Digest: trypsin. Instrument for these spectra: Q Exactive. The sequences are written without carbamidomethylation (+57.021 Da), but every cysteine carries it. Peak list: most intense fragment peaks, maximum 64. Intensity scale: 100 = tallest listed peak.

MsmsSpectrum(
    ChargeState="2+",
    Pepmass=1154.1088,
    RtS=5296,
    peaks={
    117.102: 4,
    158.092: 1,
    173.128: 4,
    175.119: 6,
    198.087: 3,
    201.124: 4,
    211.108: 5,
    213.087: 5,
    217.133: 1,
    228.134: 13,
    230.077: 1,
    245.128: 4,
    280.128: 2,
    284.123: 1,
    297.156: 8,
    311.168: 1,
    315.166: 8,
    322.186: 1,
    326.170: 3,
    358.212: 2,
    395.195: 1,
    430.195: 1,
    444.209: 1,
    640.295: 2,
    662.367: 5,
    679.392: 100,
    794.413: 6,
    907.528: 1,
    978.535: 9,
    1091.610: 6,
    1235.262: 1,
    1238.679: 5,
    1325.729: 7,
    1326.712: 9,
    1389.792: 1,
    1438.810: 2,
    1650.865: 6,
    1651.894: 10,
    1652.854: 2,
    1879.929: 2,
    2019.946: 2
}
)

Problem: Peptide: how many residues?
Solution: Its length is 20 residues.

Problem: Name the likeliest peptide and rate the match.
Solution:
1. VQSIDNPDLSFIAIDPFLFR [very strong, 99%]

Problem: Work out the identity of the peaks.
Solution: y1 at 175.119, y2 at 322.186, y5 at 679.392, y6 at 794.413, y8 at 978.535, y9 at 1091.610, y10 at 1238.679, y11 at 1325.729, y12 at 1438.810, y14 at 1650.865, y16 at 1879.929, b2 at 228.134, b3 at 315.166, y1-NH3 at 158.092, y5-NH3 at 662.367, b2-NH3 at 211.108, b3-H2O at 297.156, b6-NH3 at 640.295, internal-SI-CO at 173.128, internal-SI at 201.124, internal-PD at 213.087, internal-PF-CO at 217.133, internal-DN at 230.077, internal-PF at 245.128, internal-PDL at 326.170, internal-PFL at 358.212, internal-SIDN at 430.195, internal-QSID at 444.209

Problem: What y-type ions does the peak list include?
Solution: y1, y2, y5, y6, y8, y9, y10, y11, y12, y14 and y16.

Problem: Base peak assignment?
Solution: That peak, m/z 679.392, is y5: the last 5 residues (PFLFR), charge 1+.

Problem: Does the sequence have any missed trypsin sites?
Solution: Zero missed sites.

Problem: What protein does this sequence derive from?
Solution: Flagellar assembly factor FliW (fliW, A0A0B7GXC3, Treponema phagedenis), residues 47 to 66.